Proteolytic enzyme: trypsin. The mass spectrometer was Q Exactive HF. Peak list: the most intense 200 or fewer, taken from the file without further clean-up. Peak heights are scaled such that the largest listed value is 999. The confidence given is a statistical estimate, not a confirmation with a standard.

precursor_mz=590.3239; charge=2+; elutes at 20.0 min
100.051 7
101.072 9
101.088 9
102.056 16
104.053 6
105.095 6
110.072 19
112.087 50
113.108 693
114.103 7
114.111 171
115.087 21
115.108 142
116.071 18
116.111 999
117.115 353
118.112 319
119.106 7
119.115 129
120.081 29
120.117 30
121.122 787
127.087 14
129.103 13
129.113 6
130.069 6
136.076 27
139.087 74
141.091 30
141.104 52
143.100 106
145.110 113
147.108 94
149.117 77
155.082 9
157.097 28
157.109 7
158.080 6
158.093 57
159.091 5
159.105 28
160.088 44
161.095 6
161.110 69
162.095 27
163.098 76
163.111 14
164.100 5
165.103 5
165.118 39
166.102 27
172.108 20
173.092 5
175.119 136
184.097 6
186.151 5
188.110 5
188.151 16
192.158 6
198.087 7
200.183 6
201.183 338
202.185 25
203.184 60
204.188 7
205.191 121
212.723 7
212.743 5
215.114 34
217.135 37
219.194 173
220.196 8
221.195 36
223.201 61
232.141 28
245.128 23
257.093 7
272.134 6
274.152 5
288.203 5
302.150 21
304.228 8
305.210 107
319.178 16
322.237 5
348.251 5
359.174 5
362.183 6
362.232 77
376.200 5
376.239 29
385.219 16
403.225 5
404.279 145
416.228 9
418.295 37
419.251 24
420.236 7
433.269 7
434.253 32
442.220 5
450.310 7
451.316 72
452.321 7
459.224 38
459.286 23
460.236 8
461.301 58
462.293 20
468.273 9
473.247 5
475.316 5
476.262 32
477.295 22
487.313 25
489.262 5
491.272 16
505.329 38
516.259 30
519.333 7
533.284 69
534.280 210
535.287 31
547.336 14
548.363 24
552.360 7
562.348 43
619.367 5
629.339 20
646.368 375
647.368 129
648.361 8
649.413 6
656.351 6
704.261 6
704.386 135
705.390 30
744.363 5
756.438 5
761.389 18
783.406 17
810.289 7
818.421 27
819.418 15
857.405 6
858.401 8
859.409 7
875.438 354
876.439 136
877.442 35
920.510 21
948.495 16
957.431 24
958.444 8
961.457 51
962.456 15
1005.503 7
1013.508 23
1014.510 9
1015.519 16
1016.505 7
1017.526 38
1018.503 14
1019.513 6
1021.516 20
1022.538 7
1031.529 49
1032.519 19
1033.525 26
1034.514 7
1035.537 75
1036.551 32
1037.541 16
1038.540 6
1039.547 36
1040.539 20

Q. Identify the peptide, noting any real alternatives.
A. [iTRAQ8plex]-GGDLGPFGR, probability 0.99

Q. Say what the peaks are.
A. [(116.111, "reporter"), (121.122, "reporter"), (113.108, "reporter"), (646.368, "y6"), (117.115, "reporter"), (118.112, "reporter"), (534.280, "b3"), (114.111, "reporter"), (115.108, "reporter"), (175.119, "y1"), (704.386, "b5"), (647.368, "y6 isotope"), (119.115, "reporter"), (305.210, "whole tag"), (362.232, "b1"), (533.284, "y5"), (158.093, "y1-NH3"), (112.087, "imm. R-NH3"), (215.114, "y2-NH3"), (476.262, "y4"), (535.287, "b3 isotope"), (120.117, "reporter"), (705.390, "b5 isotope"), (516.259, "y5-NH3"), (232.141, "y2"), (818.421, "y8"), (419.251, "b2"), (302.150, "int GPF"), (920.510, "a7"), (629.339, "y6-NH3"), (761.389, "y7"), (948.495, "b7"), (819.418, "y8 isotope"), (157.109, "y1-H2O"), (119.106, "reporter"), (114.103, "reporter"), (362.183, "y3-NH3"), (129.113, "imm. R"), (744.363, "y7-NH3"), (359.174, "int GPFG")]

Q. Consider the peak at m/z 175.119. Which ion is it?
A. Assignment for m/z 175.119: y1, i.e. the last residue (R), charge 1+.